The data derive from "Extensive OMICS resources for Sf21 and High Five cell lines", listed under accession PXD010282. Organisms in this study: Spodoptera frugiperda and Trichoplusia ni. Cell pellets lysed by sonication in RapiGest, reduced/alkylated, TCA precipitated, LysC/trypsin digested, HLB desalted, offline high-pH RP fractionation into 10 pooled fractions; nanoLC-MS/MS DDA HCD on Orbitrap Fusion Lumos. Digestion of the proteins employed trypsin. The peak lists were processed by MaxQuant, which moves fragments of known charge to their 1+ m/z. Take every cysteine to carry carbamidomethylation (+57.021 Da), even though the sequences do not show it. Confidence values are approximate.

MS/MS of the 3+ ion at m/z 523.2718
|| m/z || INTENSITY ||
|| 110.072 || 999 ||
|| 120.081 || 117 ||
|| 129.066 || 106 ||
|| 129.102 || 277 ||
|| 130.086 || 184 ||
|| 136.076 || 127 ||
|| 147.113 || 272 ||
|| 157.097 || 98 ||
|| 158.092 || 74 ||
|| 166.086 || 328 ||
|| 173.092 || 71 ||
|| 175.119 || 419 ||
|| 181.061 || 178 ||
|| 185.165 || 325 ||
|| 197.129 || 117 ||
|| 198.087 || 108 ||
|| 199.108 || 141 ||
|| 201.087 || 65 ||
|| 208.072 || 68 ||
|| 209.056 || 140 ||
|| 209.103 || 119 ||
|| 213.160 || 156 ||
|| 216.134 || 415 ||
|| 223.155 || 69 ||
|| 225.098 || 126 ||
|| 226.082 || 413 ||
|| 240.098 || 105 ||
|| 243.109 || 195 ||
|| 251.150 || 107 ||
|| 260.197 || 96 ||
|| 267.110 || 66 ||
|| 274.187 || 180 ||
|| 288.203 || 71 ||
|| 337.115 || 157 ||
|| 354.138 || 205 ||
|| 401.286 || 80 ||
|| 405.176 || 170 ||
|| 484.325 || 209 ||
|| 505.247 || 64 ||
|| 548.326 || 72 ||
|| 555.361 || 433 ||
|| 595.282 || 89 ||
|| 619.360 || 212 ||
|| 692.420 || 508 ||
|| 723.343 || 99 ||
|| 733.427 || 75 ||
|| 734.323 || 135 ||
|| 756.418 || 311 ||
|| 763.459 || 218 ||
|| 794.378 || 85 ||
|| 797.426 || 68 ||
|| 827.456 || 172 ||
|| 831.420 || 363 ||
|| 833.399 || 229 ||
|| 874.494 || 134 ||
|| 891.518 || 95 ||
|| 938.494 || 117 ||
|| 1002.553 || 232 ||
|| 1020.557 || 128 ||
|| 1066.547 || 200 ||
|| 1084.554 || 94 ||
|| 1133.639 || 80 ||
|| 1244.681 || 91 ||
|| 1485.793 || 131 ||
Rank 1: QNQLEQAHAM(ox)LLR, secure, 99%
Mods: oxidation on M10; Molecular formula: C65H110N22O21S; Calculated mass: 1566.7937 Da; Precursor mass error: -0.1 ppm; Backbone bonds with an ion: 9 of 12; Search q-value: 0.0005; Precursor neutral mass: 1566.794 Da
Matched peaks:
imm(H): 110.072
y1-NH3: 158.092
y1: 175.119
b2-H2O: 225.098
b2-NH3: 226.082
b2: 243.109
y2: 288.203
b3-NH3: 354.138
y3: 401.286
y4-CH4SO: 484.325
y4: 548.326
y5-CH4SO: 555.361
b5-H2O: 595.282
y5: 619.360
y6-CH4SO: 692.420
b6-H2O: 723.343
y6: 756.418
y7-CH4SO: 763.459
b7-H2O: 794.378
y7: 827.456
y8-CH4SO: 891.518
y8-NH3: 938.494
y9-CH4SO: 1020.557
y9-H2O: 1066.547
y9: 1084.554
y10-CH4SO: 1133.639